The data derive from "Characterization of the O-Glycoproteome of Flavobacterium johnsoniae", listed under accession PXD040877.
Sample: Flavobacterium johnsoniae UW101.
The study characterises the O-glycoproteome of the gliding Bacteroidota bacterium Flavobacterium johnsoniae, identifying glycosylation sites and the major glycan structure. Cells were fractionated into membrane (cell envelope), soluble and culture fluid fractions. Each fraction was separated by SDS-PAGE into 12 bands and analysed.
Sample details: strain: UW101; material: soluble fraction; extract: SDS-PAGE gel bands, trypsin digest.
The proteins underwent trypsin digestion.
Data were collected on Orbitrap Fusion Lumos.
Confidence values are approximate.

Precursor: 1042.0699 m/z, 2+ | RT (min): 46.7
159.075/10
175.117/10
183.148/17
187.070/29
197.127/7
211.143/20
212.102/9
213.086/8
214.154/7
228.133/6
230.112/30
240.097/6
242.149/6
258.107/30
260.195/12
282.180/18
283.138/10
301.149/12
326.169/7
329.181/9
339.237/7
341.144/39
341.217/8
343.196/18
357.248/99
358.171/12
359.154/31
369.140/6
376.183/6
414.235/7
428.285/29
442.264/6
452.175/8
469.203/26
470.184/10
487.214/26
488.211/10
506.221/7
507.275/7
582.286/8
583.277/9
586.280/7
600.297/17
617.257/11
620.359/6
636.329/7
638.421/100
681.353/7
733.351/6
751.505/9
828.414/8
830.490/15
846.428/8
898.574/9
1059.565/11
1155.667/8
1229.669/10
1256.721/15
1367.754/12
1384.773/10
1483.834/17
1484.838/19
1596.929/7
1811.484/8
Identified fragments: 260.195 [y2 +LK], 357.248 [y3 +P], 428.285 [y4 +A], 638.421 [y6 +PL], 751.505 [y7 +L], 898.574 [y8 +F], 1155.667 [y10 +EQ], 1256.721 [y11 +T], 1384.773 [y12 +Q], 1483.834 [y13 +V], 1596.929 [y14 +I], 187.070 [b2 +N(+0.98)A], 258.107 [b3 +A], 359.154 [b4 +T], 487.214 [b5 +Q], 600.297 [b6 +I], 339.237 [y3-H2O], 1367.754 [y12-NH3], 240.097 [b3-H2O], 341.144 [b4-H2O], 469.203 [b5-H2O], 470.184 [b5-NH3], 582.286 [b6-H2O], 681.353 [b7-H2O], 159.075 [a2], 230.112 [a3], 183.148 [internal-LP-CO], 211.143 [internal-LP], 214.154 [internal-QI-CO], 228.133 [internal-VQ], 242.149 [internal-QI], 282.180 [internal-PLA], 283.138 [internal-ATQ-H2O], 301.149 [internal-ATQ], 329.181 [internal-VQT], 341.217 [internal-QIV], 343.196 [internal-TQI], 414.235 [internal-ATQI], 442.264 [internal-TQIV], 506.221 [internal-TEQF], 1484.838 [y13 13C]
Match: N(+0.98)AATQIVQTEQFLPLAPLK [high, 98%]
Molecular formula: C95H155N23O29
Calculated monoisotopic mass: 2082.1361 Da
Precursor error: -5.2 ppm
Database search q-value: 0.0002
Species: Flavobacterium johnsoniae
Residues the ladder does not order: N1-A2, E10-Q11, P14-L15, L18-K19